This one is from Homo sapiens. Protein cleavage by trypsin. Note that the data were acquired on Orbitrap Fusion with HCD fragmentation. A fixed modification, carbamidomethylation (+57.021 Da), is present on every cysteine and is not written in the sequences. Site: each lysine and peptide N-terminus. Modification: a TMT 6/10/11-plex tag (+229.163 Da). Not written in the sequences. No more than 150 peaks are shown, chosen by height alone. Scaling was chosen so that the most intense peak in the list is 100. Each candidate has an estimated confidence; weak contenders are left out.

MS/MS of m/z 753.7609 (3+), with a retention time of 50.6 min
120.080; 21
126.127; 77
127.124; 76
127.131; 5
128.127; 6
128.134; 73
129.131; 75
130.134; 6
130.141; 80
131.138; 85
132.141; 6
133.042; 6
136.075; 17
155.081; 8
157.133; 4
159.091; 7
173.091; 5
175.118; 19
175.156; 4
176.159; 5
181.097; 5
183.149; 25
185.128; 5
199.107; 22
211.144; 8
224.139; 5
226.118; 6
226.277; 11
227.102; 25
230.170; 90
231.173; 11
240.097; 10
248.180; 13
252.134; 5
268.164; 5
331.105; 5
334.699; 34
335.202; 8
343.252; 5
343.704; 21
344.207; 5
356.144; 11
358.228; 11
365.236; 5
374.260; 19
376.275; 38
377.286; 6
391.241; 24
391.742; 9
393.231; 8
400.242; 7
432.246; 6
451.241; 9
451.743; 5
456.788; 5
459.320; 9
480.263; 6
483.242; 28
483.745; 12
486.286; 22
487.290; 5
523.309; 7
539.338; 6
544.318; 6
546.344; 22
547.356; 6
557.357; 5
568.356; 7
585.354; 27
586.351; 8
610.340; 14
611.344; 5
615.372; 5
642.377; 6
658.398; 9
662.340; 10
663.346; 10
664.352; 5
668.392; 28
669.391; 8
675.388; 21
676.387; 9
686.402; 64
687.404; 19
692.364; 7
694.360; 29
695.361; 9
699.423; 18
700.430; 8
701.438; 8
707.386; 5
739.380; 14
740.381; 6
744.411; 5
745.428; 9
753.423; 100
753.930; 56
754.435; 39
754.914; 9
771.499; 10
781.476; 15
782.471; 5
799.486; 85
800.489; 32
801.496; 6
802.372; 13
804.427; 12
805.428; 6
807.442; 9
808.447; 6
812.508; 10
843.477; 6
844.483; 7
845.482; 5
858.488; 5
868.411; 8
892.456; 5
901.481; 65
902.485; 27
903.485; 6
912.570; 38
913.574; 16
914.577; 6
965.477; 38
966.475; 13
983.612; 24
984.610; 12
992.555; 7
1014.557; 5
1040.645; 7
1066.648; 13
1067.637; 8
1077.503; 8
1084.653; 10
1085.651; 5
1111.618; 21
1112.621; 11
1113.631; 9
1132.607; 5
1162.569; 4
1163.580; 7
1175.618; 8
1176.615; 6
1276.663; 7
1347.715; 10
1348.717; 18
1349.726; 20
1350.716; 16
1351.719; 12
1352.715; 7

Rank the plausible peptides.
QQVTILATPLPEESM(+15.99)K
Estimated probability: 0.99

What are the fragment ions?
376.275 y1, 523.309 y2, 610.340 y3, 739.380 y4, 965.477 y6, 483.242 y6++, 1175.618 y8, 1276.663 y9, 358.228 b1, 486.286 b2, 585.354 b3, 686.402 b4, 799.486 b5, 912.570 b6, 983.612 b7, 1084.653 b8, 546.344 y3-CH4SO, 675.388 y4-CH4SO, 804.427 y5-CH4SO, 901.481 y6-CH4SO, 451.241 y6-CH4SO++, 1111.618 y8-CH4SO, 668.392 b4-H2O, 781.476 b5-H2O, 1066.648 b8-H2O, 557.357 a3, 356.144 PEE internal, 230.170 cleaved tag, 126.127 tag reporter, 127.124 tag reporter, 127.131 tag reporter, 128.127 tag reporter, 128.134 tag reporter, 129.131 tag reporter, 130.134 tag reporter, 130.141 tag reporter, 131.138 tag reporter, 132.141 tag reporter M+1, 231.173 cleaved tag M+1, 451.743 y6-CH4SO++ M+1, 483.745 y6++ M+1, 487.290 b2 M+1, 611.344 y3 M+1, 669.391 b4-H2O M+1, 676.387 y4-CH4SO M+1, 687.404 b4 M+1, 740.381 y4 M+1, 800.489 b5 M+1, 801.496 b5 M+2, 805.428 y5-CH4SO M+1, 902.485 y6-CH4SO M+1, 903.485 y6-CH4SO M+2, 913.574 b6 M+1, 914.577 b6 M+2, 966.475 y6 M+1, 984.610 b7 M+1, 1085.651 b8 M+1, 1112.621 y8-CH4SO M+1, 1113.631 y8-CH4SO M+2, 1176.615 y8 M+1